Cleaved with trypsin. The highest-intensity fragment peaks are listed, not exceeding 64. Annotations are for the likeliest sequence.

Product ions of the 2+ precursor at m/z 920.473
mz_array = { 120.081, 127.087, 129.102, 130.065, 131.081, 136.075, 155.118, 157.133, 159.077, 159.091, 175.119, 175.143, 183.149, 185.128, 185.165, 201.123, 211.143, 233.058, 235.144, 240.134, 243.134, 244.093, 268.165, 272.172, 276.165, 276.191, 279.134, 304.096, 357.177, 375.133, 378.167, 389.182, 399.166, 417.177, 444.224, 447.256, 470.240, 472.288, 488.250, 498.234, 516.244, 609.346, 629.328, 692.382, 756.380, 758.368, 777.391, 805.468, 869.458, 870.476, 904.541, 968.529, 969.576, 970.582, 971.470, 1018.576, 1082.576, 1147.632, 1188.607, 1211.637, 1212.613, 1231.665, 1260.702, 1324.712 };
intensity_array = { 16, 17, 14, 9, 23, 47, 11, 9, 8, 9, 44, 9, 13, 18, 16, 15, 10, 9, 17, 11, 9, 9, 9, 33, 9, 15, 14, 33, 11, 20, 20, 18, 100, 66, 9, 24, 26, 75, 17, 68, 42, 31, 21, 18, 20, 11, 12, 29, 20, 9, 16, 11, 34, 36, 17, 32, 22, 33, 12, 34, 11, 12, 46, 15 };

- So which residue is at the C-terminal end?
  Residue: arginine (R).

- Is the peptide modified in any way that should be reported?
  Yes, this peptide has cyclisation to pyroglutamate on the N-terminus and oxidation on M11.

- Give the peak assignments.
  immonium F at 120.081, int GT-CO at 131.081, int GT at 159.077, y1 at 175.119, int TV at 201.123, int LE at 243.134, int EN at 244.093, y2 at 276.165, int LEN at 357.177, a4 at 389.182, b4-H2O at 399.166, b4 at 417.177, y4 at 472.288, a5 at 488.250, b5-H2O at 498.234, b5 at 516.244, y5 at 609.346, b6 at 629.328, y6-CH4SO at 692.382, y6 at 756.380, b7 at 758.368, y7-CH4SO at 805.468, y7 at 869.458, y8 at 968.529, b9 at 971.470, y9-CH4SO at 1018.576, y9 at 1082.576, y10 at 1211.637, y11-CH4SO at 1260.702, y11 at 1324.712

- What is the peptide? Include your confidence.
  [Gln->pyro-Glu]-QFGTVLENVIM[Oxidation]HPVTR 0.99

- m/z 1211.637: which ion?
  mz=1211.637; ion=y10; description=the last 10 residues (ENVIMHPVTR), charge 1+

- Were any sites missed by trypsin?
  It has none.

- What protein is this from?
  phosphoenolpyruvate carboxykinase (ATP) (PTSG_03233, F2U4L5, Salpingoeca rosetta), residues 323 to 338.

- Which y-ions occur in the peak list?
  y1, y2, y4, y5, y6, y7, y8, y9, y10 and y11.